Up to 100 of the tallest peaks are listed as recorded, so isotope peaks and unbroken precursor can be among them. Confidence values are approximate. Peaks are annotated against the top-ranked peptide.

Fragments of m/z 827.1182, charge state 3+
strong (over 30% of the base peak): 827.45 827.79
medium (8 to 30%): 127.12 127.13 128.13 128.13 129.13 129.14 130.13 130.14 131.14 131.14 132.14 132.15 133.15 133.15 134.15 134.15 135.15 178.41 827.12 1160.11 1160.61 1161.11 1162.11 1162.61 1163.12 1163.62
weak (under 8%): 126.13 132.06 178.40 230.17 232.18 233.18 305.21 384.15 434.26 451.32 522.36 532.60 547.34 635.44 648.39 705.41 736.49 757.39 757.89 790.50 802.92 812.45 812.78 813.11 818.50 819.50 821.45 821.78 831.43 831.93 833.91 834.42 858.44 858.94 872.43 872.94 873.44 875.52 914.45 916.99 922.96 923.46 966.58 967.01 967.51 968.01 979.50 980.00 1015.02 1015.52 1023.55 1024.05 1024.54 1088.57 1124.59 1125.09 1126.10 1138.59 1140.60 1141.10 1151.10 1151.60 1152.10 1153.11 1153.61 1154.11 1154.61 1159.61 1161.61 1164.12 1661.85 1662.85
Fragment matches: 451.32 -> y1, 522.36 -> y2, 635.44 -> y3, 736.49 -> y4, 966.58 -> y6, 802.92 -> y12++, 1661.85 -> y13, 831.43 -> y13++, 967.01 -> y16++, 1023.55 -> y17++, 434.26 -> b1, 547.34 -> b2, 648.39 -> b3, 705.41 -> b4, 818.50 -> b5, 875.52 -> b6, 790.50 -> a5, 821.45 -> precursor-NH3+++, 827.12 -> precursor+++, 305.21 -> tag ion, 126.13 -> tag reporter, 127.12 -> tag reporter, 127.13 -> tag reporter, 128.13 -> tag reporter, 128.13 -> tag reporter, 129.13 -> tag reporter, 129.14 -> tag reporter, 130.13 -> tag reporter, 130.14 -> tag reporter, 131.14 -> tag reporter, 131.14 -> tag reporter, 132.14 -> tag reporter, 132.15 -> tag reporter, 133.15 -> tag reporter, 133.15 -> tag reporter, 134.15 -> tag reporter, 134.15 -> tag reporter, 135.15 -> tag reporter, 819.50 -> b5 M+1, 821.78 -> precursor-NH3+++ M+1, 831.93 -> y13++ M+1, 967.51 -> y16++ M+1, 968.01 -> y16++ M+2, 1024.05 -> y17++ M+1, 1662.85 -> y13 M+1
Rank 1: [+304.2071]-EITGIGPSTTTETETIAK[+304.2071] and a sodium ion in place of a proton (+21.982 Da), position not fixed by the fragments
Estimated probability: 0.90
Other candidates: none found
Organism: Homo sapiens

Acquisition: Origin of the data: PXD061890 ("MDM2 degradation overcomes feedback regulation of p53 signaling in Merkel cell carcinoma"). The sample was taken from Homo sapiens. Enzyme used for proteolysis: trypsin. Instrument used: Orbitrap Fusion Lumos. Fragmentation used: HCD.